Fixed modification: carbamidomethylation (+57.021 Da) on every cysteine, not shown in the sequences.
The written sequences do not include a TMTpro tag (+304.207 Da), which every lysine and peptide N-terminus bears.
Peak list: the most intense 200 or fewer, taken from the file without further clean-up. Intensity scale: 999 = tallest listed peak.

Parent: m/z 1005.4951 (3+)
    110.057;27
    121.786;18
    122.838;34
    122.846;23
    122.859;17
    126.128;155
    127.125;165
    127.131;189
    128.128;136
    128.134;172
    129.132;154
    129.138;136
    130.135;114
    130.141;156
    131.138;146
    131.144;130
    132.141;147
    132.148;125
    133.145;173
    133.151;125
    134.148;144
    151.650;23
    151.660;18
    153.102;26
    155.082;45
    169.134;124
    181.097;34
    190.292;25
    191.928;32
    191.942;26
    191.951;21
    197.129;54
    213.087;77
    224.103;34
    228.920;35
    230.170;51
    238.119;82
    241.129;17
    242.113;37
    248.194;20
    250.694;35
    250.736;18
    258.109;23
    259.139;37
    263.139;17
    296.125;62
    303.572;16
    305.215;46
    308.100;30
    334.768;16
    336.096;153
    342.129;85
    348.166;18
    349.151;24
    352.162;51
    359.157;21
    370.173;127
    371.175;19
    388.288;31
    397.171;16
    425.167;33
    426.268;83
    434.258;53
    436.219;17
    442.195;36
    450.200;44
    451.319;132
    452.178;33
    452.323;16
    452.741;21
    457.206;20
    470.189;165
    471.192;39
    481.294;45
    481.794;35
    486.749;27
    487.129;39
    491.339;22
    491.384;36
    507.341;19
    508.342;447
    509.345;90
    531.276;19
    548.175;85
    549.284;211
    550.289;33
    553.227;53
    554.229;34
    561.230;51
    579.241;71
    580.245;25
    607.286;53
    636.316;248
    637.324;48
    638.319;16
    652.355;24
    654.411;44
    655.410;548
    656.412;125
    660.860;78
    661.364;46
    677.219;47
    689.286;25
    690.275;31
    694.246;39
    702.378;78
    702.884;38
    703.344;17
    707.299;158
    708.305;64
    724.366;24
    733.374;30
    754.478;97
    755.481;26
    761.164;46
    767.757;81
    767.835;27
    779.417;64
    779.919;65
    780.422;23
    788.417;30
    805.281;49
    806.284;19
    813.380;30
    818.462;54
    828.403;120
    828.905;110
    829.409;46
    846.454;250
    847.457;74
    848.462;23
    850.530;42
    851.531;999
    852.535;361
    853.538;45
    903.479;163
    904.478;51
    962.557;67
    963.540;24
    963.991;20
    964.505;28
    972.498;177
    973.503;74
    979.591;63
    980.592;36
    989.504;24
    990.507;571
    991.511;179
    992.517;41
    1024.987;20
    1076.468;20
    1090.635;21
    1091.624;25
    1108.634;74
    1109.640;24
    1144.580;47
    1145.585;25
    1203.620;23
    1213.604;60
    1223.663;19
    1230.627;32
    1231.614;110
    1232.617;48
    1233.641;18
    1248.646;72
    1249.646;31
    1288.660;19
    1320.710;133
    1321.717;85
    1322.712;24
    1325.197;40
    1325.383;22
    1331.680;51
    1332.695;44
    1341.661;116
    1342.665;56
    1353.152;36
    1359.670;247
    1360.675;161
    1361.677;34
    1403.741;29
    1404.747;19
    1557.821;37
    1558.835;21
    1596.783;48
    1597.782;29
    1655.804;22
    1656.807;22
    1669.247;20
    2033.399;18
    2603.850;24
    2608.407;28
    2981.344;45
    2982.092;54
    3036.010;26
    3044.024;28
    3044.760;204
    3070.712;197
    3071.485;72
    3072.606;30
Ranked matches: {"EDSPLGSPGSQPGT(ph)PDEQPVFGK": "99%"}
Formula: C116[13C]14H203N28[15N]4O47P; Precursor mass error: +2.2 ppm; Share of listed intensity explained: 76%; Cleavages seen: 19 of 22; Organism: Mus musculus; Precursor neutral mass: 3013.463 Da; Residues whose order the peaks leave open: P8-G9, P12-T14
Assignments: 451.319 (y1), 508.342 (y2), 655.410 (y3), 754.478 (y4), 851.531 (y5), 426.268 (y5(2+)), 979.591 (y6), 1108.634 (y7), 1223.663 (y8), 1320.710 (y9), 660.860 (y9(2+)), 1655.804 (y12), 828.403 (y12(2+)), 434.258 (b1), 549.284 (b2), 636.316 (b3), 733.374 (b4), 846.454 (b5), 903.479 (b6), 990.507 (b7), 1144.580 (b9), 1231.614 (b10), 1359.670 (b11), 962.557 (y6-17), 1403.741 (y10-98), 702.378 (y10-98(2+)), 1557.821 (y12-98), 779.417 (y12-98(2+)), 963.991 (y16-98(2+)), 531.276 (b2-18), 972.498 (b7-18), 1213.604 (b10-18), 1341.661 (b11-18), 1596.783 (b14-98), 818.462 (a5), 1203.620 (a10), 1331.680 (a11), 155.082 (int(PG)), 169.134 (int(PV-28)), 197.129 (int(PV)), 213.087 (int(PD)), 224.103 (int(GSP-18)), 242.113 (int(GSP)), 258.109 (int(EQ)), 336.096 (int(PGT(ph))), 342.129 (int(PDE)), 370.173 (int(PGSQ)), 470.189 (int(PDEQ)), 548.175 (int(PGT(ph)PD)), 677.219 (int(PGT(ph)PDE)), 305.215 (tag ion), 126.128 (tag reporter), 127.125 (tag reporter), 127.131 (tag reporter), 128.128 (tag reporter), 128.134 (tag reporter), 129.132 (tag reporter), 129.138 (tag reporter), 130.135 (tag reporter), 130.141 (tag reporter), 131.138 (tag reporter), 131.144 (tag reporter), 132.141 (tag reporter), 132.148 (tag reporter), 133.145 (tag reporter), 133.151 (tag reporter), 134.148 (tag reporter), 371.175 (int(PGSQ) 13C), 452.323 (y1 13C), 471.192 (int(PDEQ) 13C), 509.345 (y2 13C), 550.289 (b2 13C), 637.324 (b3 13C), 656.412 (y3 13C), 661.364 (y9(2+) 13C), 702.884 (y10-98(2+) 13C), 755.481 (y4 13C), 779.919 (y12-98(2+) 13C), 780.422 (y12-98(2+) 13C2), 828.905 (y12(2+) 13C), 829.409 (y12(2+) 13C2), 847.457 (b5 13C), 848.462 (b5 13C2), 852.535 (y5 13C), 853.538 (y5 13C2), 904.478 (b6 13C), 973.503 (b7-18 13C), 980.592 (y6 13C), 991.511 (b7 13C), 992.517 (b7 13C2), 1109.640 (y7 13C), 1145.585 (b9 13C), 1232.617 (b10 13C), 1321.717 (y9 13C), 1322.712 (y9 13C2), 1332.695 (a11 13C), 1342.665 (b11-18 13C), 1360.675 (b11 13C), 1361.677 (b11 13C2), 1404.747 (y10-98 13C), 1558.835 (y12-98 13C), 1597.782 (b14-98 13C), 1656.807 (y12 13C)

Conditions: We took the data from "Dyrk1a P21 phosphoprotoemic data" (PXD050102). The sample analysed here came from Mus musculus. Sample conditions: material: whole brain; time: postnatal day 21; extract: phosphopeptide immunoaffinity enrichment. The proteins underwent trypsin digestion. Acquisition: HCD on Orbitrap Fusion.